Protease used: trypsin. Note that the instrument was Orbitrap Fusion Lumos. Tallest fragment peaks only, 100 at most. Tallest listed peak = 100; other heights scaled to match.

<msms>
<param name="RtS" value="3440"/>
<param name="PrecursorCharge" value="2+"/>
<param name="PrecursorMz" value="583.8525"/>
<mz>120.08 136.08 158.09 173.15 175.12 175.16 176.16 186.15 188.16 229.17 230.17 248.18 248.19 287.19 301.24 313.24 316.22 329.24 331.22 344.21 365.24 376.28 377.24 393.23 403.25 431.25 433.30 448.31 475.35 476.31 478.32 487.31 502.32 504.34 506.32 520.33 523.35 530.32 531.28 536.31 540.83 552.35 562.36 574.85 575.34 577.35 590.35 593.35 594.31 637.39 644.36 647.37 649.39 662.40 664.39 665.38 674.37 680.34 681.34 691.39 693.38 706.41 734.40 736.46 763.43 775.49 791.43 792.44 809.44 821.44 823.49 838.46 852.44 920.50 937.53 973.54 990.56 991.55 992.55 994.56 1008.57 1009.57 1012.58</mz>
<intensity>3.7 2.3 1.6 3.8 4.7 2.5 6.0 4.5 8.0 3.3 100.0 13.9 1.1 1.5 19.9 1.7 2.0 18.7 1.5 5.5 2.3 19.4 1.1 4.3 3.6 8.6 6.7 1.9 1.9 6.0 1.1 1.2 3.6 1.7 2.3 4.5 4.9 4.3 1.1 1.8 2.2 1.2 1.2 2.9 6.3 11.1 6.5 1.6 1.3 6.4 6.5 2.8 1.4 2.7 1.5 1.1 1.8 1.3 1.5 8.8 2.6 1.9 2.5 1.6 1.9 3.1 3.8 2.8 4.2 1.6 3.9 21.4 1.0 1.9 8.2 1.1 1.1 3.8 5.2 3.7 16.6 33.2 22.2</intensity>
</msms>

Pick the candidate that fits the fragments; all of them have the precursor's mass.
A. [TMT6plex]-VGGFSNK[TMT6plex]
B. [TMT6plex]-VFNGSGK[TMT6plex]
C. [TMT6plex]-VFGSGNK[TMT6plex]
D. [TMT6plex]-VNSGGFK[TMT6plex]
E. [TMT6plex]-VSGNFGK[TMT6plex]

It is B, [TMT6plex]-VFNGSGK[TMT6plex].

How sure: very strong, 99%
Fragment matches: y1 +K[TMT6plex] 376.28; y2 +G 433.30; y3 +S 520.33; y4 +G 577.35; y5 +N 691.39; y6 +F 838.46; b1 +[TMT6plex]-V 329.24; b2 +F 476.31; b3 +N 590.35; b4 +G 647.37; b5 +S 734.40; b6 +G 791.43; y3-H2O 502.32; y5-NH3 674.37; y6-NH3 821.44; a1 301.24; a2 448.31; a3 562.36; a5 706.41; a6 763.43; p-H2O++ 574.85; p-NH3++ 575.34; F immonium 120.08; whole tag 230.17